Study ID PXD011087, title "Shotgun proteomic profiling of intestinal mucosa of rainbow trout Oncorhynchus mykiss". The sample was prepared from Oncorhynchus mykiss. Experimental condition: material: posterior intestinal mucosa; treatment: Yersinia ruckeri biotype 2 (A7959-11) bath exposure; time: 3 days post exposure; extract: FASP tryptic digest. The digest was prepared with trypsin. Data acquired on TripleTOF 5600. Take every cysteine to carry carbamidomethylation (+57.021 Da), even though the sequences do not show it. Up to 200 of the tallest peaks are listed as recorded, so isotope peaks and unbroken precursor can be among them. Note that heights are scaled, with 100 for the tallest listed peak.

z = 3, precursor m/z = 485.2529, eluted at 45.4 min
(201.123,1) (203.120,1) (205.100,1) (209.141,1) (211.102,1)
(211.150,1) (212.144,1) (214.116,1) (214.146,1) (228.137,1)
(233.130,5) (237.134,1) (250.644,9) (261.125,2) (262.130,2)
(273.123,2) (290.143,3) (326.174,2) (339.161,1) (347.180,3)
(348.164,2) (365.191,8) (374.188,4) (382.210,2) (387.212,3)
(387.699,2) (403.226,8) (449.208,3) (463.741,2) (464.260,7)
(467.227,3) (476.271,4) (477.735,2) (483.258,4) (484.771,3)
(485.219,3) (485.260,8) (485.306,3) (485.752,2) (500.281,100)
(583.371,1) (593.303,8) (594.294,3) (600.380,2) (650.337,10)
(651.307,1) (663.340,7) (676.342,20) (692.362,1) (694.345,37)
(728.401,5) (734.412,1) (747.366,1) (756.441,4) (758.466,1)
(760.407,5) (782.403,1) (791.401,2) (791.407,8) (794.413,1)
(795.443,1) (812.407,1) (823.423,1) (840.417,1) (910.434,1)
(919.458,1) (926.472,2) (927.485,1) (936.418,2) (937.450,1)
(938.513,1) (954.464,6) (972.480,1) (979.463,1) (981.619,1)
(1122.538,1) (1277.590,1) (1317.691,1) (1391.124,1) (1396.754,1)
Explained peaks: 500.281 y4, 694.345 b6, 676.342 b6-18, 250.644 y4^2, 593.303 b5, 791.407 b7, 403.226 y3, 365.191 b3, 464.260 b4, 663.340 y5, 954.464 b8, 760.407 y6, 483.258 y4-17, 290.143 y2, 347.180 b3-18, 387.699 b7-17^2, 348.164 b3-17, 477.735 b8^2, 273.123 y2-17, 926.472 a8, 339.161 b6-17^2, 237.134 internal HV, 209.141 internal HV-28, 228.137 b2, 937.450 b8-17, 972.480 y8-18
Candidates: {"NIHVETPYPIDR": "99%"}
Formula: C65H100N18O20
Theoretical neutral mass: 1452.7361 Da
Mass error: +0.5 ppm
Matched intensity: 70%
Cleavages seen: 9 of 11
Precursor neutral mass: 1452.737 Da
Residues the ladder does not order: N1-I2, D11-R12